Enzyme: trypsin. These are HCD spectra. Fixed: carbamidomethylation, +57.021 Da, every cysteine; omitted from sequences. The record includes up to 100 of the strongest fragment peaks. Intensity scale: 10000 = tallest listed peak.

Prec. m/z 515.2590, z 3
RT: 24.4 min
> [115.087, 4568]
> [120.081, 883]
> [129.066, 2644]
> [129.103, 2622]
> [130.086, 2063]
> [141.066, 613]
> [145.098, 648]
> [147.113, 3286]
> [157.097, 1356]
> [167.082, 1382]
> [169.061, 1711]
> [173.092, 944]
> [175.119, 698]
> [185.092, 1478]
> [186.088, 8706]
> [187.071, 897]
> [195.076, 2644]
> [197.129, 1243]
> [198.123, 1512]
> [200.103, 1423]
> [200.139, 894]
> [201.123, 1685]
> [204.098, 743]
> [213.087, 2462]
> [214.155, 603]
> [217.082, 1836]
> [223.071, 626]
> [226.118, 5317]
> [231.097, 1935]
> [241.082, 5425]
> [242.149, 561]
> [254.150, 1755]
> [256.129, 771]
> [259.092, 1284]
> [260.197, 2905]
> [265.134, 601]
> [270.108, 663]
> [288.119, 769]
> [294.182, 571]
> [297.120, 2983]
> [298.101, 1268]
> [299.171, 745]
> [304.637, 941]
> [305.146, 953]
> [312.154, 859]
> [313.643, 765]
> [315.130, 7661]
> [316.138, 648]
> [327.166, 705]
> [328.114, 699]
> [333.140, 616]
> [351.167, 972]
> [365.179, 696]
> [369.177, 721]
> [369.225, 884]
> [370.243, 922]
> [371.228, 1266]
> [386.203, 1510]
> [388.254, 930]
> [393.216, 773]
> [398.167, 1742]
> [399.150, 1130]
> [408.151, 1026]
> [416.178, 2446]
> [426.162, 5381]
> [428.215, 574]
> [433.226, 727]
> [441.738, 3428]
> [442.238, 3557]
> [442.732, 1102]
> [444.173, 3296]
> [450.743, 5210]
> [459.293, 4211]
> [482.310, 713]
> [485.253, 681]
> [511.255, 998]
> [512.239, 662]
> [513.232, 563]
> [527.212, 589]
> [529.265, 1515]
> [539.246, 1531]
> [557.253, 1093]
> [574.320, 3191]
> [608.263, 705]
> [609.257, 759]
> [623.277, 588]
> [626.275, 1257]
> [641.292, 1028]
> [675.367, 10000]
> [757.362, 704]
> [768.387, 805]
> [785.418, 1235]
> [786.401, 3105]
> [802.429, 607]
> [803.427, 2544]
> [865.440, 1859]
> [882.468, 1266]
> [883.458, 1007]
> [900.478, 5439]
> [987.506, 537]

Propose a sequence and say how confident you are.
EEGQISPQTDAQLK - firm, 99%

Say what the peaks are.
mz,ion
147.113,y1
260.197,y2
388.254,y3
459.293,y4
574.320,y5
675.367,y6
803.427,y7
900.478,y8
450.743,y8^2+
987.506,y9
259.092,b2
444.173,b4
557.253,b5
129.103,y1-18
130.086,y1-17
370.243,y3-18
371.228,y3-17
785.418,y7-18
786.401,y7-17
393.216,y7-18^2+
882.468,y8-18
883.458,y8-17
441.738,y8-18^2+
485.253,y9-18^2+
241.082,b2-18
298.101,b3-18
426.162,b4-18
539.246,b5-18
626.275,b6-18
231.097,a2
288.119,a3
416.178,a4
529.265,a5
157.097,internal SP-28
167.082,internal SP-18
169.061,internal EG-18
185.092,internal SP
186.088,internal GQ
187.071,internal EG
198.123,internal PQ-28
200.103,internal AQ
201.123,internal IS
214.155,internal QI-28
217.082,internal TD
226.118,internal PQ
242.149,internal QI
297.120,internal EGQ-18
299.171,internal GQI
315.130,internal EGQ
327.166,internal PQT
386.203,internal GQIS
428.215,internal EGQI
513.232,internal PQTDA
641.292,internal PQTDAQ
442.238,y8-18^2+ isotope

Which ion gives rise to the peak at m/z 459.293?
You are looking at y4 at m/z 459.293, which corresponds to the last 4 residues (AQLK), charge 1+.

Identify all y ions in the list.
y1, y2, y3, y4, y5, y6, y7, y8 and y9.

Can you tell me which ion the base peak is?
m/z: 675.367 | Ion: y6 | Description: the last 6 residues (TDAQLK), charge 1+

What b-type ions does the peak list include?
b2, b4 and b5.